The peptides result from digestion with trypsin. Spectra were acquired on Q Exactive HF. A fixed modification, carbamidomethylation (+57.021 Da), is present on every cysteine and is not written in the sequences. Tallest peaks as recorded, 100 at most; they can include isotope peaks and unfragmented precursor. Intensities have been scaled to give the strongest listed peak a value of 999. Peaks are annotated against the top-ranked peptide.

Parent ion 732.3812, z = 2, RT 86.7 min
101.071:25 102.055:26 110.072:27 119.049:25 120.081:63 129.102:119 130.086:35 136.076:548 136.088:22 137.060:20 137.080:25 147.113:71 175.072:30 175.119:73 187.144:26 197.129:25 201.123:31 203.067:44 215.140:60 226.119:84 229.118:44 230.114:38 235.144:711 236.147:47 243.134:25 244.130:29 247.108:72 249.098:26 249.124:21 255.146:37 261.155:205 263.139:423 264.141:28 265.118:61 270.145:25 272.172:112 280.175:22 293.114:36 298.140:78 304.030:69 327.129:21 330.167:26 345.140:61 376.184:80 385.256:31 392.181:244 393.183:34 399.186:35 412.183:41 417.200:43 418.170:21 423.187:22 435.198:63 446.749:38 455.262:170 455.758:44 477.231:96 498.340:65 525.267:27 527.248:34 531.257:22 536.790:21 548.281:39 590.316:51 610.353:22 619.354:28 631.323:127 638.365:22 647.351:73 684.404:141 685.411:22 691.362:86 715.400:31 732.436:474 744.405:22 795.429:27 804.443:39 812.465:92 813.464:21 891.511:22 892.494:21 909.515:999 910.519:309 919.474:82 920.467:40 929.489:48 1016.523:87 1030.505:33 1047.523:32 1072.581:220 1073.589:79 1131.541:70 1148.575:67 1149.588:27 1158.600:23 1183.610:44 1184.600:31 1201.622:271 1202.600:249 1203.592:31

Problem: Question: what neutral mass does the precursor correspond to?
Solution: Mass (neutral) 1462.748 Da, computed as (m/z − 1.00728) × 2.

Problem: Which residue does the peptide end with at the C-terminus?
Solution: R, arginine.

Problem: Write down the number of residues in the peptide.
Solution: 12 amino acid residues.

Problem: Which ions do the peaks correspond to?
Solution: 175.119 is y1 +R, 272.172 is y2 +P, 385.256 is y3 +L, 498.340 is y4 +L, 684.404 is y6 +GE, 812.465 is y7 +Q, 909.515 is y8 +P, 455.262 is y8 2+, 1072.581 is y9 +Y, 536.790 is y9 2+, 1201.622 is y10 +E, 263.139 is b2 +YV, 392.181 is b3 +E, 255.146 is y2-NH3, 610.353 is y5-NH3, 795.429 is y7-NH3, 891.511 is y8-H2O, 892.494 is y8-NH3, 446.749 is y8-NH3 2+, 1183.610 is y10-H2O, 235.144 is a2, 201.123 is internal-VE-CO, 215.140 is internal-EL-CO, 226.119 is internal-PQ, 229.118 is internal-VE, 243.134 is internal-EL, 265.118 is internal-EY-CO, 293.114 is internal-EY, 412.183 is internal-PQGE, 525.267 is internal-PQGEL, 101.071 is imm. Q, 102.055 is imm. E, 136.076 is imm. Y, 137.080 is imm. Y isotope, 236.147 is a2 isotope, 264.141 is b2 isotope, 393.183 is b3 isotope, 685.411 is y6 isotope, 813.464 is y7 isotope, 910.519 is y8 isotope, 1073.589 is y9 isotope

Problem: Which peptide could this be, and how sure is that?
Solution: {"YVEYPQGELLPR": 0.99}
Probably co-isolated: YVADSGQIPMLDR, charge 2, m/z 732.86; its peaks: 631.323 is y5, 744.405 is y6, 929.489 is y8, 1016.523 is y9, 1131.541 is y10